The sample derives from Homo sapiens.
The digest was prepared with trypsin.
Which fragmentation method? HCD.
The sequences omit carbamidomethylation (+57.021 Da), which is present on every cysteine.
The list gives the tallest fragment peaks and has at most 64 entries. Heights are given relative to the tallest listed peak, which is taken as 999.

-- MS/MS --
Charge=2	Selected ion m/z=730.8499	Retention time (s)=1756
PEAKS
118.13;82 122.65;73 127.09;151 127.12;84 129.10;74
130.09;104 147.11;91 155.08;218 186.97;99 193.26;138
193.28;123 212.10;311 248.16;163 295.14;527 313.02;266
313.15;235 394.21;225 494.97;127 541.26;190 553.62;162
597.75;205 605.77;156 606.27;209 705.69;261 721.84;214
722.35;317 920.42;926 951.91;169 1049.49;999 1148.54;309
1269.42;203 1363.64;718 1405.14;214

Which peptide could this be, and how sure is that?
PGGTVESGNGEDLTK 99%

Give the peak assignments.
147.11 y1+ +K; 248.16 y2+ +T; 920.42 y9+; 1049.49 y10+ +E; 1148.54 y11+ +V; 1363.64 y14+ +GGT; 155.08 b2+ +PG; 212.10 b3+ +G; 313.15 b4+ +T; 541.26 b6+ +VE; 129.10 y1-H2O+; 130.09 y1-NH3+; 295.14 b4-H2O+; 394.21 b5-H2O+; 127.09 a2+; 721.84 precursor-H2O++; 722.35 precursor-NH3++

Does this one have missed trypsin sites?
There are none.

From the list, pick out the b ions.
b2, b3, b4 and b6.

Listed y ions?
y1, y2, y9, y10, y11 and y14.

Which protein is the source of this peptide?
Lariat debranching enzyme (DBR1, Q9UK59), residues 493 to 507.